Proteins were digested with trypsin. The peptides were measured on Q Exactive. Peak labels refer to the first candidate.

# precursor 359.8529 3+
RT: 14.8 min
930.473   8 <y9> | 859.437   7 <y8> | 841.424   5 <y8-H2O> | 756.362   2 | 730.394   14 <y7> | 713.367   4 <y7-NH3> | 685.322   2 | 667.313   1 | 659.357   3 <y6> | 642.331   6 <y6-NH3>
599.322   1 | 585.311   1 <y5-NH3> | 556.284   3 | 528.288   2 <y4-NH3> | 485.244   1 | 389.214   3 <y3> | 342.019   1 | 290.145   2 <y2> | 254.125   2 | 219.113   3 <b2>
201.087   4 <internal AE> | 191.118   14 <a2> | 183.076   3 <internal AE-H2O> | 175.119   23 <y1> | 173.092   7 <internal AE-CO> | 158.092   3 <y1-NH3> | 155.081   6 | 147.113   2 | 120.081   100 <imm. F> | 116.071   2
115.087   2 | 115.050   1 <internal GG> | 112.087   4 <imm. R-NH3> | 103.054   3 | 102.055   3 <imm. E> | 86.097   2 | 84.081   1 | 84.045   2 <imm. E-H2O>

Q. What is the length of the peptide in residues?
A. It contains 10 residues.

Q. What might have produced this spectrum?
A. FAEAGGRVDR
Est. probability: 0.99

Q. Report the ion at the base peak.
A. It is imm. F at m/z 120.081: the immonium ion of phenylalanine.